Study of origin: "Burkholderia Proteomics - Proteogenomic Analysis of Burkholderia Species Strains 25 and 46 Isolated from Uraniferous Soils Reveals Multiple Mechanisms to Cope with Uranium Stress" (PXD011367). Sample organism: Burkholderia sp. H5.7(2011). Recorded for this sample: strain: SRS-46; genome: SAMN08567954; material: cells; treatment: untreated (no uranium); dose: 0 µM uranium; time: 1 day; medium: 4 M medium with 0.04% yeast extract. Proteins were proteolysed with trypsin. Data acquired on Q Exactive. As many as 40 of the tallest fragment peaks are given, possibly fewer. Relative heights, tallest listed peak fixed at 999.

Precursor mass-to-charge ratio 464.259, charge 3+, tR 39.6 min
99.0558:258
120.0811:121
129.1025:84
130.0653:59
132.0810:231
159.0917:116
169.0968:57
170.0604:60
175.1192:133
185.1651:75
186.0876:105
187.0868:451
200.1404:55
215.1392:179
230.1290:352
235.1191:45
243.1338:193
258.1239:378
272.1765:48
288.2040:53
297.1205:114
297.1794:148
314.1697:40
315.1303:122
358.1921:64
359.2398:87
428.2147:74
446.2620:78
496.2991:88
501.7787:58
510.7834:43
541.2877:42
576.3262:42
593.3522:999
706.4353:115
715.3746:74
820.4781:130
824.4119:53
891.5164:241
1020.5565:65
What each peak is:
159.0917: imm(W)
175.1192: y1
186.0876: internal AN
215.1392: internal LE-CO
230.1290: a2
235.1191: internal PH
243.1338: internal LE
258.1239: b2
288.2040: y2
297.1205: internal EAN-H2O
297.1794: y5 2+
314.1697: internal LEA
315.1303: internal EAN
359.2398: y3
428.2147: internal LEAN
446.2620: y8 2+
496.2991: y4
501.7787: y9-H2O 2+
510.7834: y9 2+
576.3262: y5-NH3
593.3522: y5
706.4353: y6
820.4781: y7
891.5164: y8
1020.5565: y9
Sequences that fit:
* AWLEANLPHALR	0.99
Modified residues: none; Calculated mass: 1389.7517 Da; Intensity explained: 70%; Backbone bonds with an ion: 10 of 11; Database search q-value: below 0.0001; Measured neutral mass: 1389.755 Da; Order not shown by the fragments: A1-W2